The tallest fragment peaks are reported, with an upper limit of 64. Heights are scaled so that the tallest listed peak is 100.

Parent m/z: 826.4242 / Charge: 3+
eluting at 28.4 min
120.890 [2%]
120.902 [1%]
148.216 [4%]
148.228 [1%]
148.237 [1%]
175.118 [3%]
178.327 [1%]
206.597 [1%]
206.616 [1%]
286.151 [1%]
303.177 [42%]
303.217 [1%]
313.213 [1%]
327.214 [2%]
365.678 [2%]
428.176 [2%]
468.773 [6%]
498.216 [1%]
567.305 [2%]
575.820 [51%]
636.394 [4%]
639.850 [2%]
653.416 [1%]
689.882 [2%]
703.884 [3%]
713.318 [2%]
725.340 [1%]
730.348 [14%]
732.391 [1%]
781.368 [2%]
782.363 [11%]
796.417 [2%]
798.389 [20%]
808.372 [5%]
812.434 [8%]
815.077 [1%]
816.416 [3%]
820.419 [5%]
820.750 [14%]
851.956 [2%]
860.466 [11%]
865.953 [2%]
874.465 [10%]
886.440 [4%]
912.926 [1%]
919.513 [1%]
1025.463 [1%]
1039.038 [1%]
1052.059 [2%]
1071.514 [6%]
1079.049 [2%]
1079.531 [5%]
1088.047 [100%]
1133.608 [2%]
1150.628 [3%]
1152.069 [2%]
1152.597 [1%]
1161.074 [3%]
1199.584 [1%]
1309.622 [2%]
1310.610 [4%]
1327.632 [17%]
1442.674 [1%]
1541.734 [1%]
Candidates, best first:
1. RRVLQPGEVDQQGQGVPQSDQR	near certain, 99%
PTMs: none
Theoretical neutral mass: 2476.2531 Da
Mass error: -0.9 ppm
Share of listed intensity explained: 80%
Neutral mass: 2476.251 Da
Order taken from the database: V3-Q5, P6-E8, G15-V16, P17-D20
Peak assignments:
120.890 [2%] (n/a)
120.902 [1%] (n/a)
148.216 [4%] (n/a)
148.228 [1%] (n/a)
148.237 [1%] (n/a)
175.118 [3%] (y1)
178.327 [1%] (n/a)
206.597 [1%] (n/a)
206.616 [1%] (n/a)
286.151 [1%] (y2-NH3)
303.177 [42%] (y2)
303.217 [1%] (n/a)
313.213 [1%] (b2)
327.214 [2%] (b5++)
365.678 [2%] (y6++)
428.176 [2%] (PQSD internal)
468.773 [6%] (b8++)
498.216 [1%] (PGEVD internal)
567.305 [2%] (b10-NH3++)
575.820 [51%] (b10++)
636.394 [4%] (b5-NH3)
639.850 [2%] (b11++)
653.416 [1%] (b5)
689.882 [2%] (n/a)
703.884 [3%] (b12++)
713.318 [2%] (y6-NH3)
725.340 [1%] (n/a)
730.348 [14%] (y6)
732.391 [1%] (b13++)
781.368 [2%] (n/a)
782.363 [11%] (n/a)
796.417 [2%] (b14++)
798.389 [20%] (n/a)
808.372 [5%] (n/a)
812.434 [8%] (n/a)
815.077 [1%] (n/a)
816.416 [3%] (b15-NH3++)
820.419 [5%] (p-H2O+++)
820.750 [14%] (p-NH3+++)
851.956 [2%] (n/a)
860.466 [11%] (n/a)
865.953 [2%] (b16-NH3++)
874.465 [10%] (b16++)
886.440 [4%] (y8)
912.926 [1%] (y17++)
919.513 [1%] (b8-NH3)
1025.463 [1%] (n/a)
1039.038 [1%] (n/a)
1052.059 [2%] (n/a)
1071.514 [6%] (y10)
1079.049 [2%] (b20-H2O++)
1079.531 [5%] (b20-NH3++)
1088.047 [100%] (b20++)
1133.608 [2%] (b10-NH3)
1150.628 [3%] (b10)
1152.069 [2%] (b21++)
1152.597 [1%] (n/a)
1161.074 [3%] (y21++)
1199.584 [1%] (y11)
1309.622 [2%] (y12-H2O)
1310.610 [4%] (y12-NH3)
1327.632 [17%] (y12)
1442.674 [1%] (y13)
1541.734 [1%] (y14)

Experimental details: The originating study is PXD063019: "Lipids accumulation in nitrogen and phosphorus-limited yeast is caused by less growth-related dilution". The study covers Yarrowia lipolytica and Rhodotorula toruloides. The sample: strain: IFO0880; material: cells; method: label-free data-dependent acquisition, Orbitrap Fusion Lumos. Proteins were proteolysed with trypsin. The experiment used HCD for fragmentation.